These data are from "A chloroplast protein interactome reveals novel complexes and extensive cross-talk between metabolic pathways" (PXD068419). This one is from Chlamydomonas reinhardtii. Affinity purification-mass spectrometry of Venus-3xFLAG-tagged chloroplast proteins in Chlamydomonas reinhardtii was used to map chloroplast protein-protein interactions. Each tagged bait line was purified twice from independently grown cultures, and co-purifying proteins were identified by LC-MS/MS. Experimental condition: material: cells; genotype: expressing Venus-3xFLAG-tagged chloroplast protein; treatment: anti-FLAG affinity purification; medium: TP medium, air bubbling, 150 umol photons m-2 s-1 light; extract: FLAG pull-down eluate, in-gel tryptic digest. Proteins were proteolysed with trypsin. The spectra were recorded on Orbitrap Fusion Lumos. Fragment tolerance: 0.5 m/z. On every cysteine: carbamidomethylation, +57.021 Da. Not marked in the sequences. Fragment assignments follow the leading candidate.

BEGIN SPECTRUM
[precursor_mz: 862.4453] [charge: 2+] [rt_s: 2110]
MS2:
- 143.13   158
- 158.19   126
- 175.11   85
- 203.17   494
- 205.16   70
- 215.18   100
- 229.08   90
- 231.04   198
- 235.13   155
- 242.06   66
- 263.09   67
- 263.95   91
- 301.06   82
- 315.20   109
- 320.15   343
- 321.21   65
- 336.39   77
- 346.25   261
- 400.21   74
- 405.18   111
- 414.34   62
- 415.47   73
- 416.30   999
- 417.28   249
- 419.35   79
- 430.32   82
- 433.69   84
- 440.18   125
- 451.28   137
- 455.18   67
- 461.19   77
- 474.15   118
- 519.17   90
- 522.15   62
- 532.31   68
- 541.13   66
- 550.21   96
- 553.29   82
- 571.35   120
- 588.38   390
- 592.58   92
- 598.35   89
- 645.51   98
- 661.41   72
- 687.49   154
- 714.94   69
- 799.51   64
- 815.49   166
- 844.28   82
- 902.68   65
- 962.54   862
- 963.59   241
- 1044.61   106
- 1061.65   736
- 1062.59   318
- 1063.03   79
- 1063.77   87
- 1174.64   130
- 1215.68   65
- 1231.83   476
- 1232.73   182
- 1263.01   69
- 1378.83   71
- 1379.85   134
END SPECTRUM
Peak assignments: 416.30 y4 | 962.54 y9 | 1061.65 y10 | 203.17 a2 | 1231.83 y12 | 588.38 y6 | 1062.59 y10 13C | 346.25 b3 | 417.28 y4 13C | 963.59 y9 13C | 231.04 b2 | 1232.73 y12 13C | 815.49 y8 | 687.49 y7 | 1174.64 y11 | 158.19 y1-NH3 | 571.35 y6-NH3 | 1044.61 y10-NH3 | 645.51 b6-H2O | 550.21 b5 | 175.11 y1 | 1378.83 y13 | 532.31 b5-H2O
Putative peptide: MVDFGIVFQVGDGIAR
ID confidence: 0.99
Theoretical neutral mass: 1722.8763 Da
Mass error: -0.2 ppm
Matched intensity: 63%
Source protein: ATP synthase subunit alpha, chloroplastic (atpA, P26526)
Measured neutral mass: 1722.876 Da